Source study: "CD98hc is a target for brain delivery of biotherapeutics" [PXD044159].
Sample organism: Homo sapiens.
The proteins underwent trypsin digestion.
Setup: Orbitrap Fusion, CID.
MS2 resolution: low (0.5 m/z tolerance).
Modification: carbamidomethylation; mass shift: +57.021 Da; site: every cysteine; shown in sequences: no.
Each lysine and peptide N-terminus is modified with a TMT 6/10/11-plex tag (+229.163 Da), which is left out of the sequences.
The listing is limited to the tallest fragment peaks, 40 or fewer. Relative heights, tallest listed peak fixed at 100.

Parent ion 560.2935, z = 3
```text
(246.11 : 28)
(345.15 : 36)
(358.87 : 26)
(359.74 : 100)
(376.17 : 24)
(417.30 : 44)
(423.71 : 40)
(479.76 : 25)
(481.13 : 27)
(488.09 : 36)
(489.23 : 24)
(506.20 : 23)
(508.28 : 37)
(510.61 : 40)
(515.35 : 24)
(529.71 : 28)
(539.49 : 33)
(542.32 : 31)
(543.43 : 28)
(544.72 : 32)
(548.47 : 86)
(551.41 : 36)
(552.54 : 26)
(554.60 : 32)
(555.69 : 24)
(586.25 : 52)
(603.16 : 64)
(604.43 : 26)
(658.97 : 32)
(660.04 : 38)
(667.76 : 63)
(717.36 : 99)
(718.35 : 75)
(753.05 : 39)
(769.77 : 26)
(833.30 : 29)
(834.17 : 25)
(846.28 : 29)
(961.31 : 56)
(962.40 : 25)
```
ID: MLEGGEDPLYVAR
Certainty: near certain, 99%
Close rivals: none
Calculated monoisotopic mass: 1677.8599 Da; Matched intensity: 54%; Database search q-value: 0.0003; Source protein: ATPase WRNIP1 (WRNIP1, Q96S55); Position in protein: 525-537; Species: Homo sapiens
Identified fragments:
```text
(246.11 : 28) y2
(345.15 : 36) y3
(358.87 : 26) ?
(359.74 : 100) y6^2+
(376.17 : 24) ?
(417.30 : 44) y7^2+
(423.71 : 40) b6^2+
(479.76 : 25) ?
(481.13 : 27) b7^2+
(488.09 : 36) ?
(489.23 : 24) ?
(506.20 : 23) ?
(508.28 : 37) y4
(510.61 : 40) y9^2+
(515.35 : 24) ?
(529.71 : 28) b8^2+ or y10-H2O^2+
(539.49 : 33) ?
(542.32 : 31) ?
(543.43 : 28) ?
(544.72 : 32) ?
(548.47 : 86) ?
(551.41 : 36) ?
(552.54 : 26) ?
(554.60 : 32) ?
(555.69 : 24) ?
(586.25 : 52) b9^2+
(603.16 : 64) b3 or y11^2+
(604.43 : 26) ?
(658.97 : 32) ?
(660.04 : 38) y12^2+
(667.76 : 63) b10^2+
(717.36 : 99) b11^2+ or b5
(718.35 : 75) ?
(753.05 : 39) b12^2+
(769.77 : 26) ?
(833.30 : 29) y7
(834.17 : 25) ?
(846.28 : 29) b6
(961.31 : 56) b7
(962.40 : 25) ?
```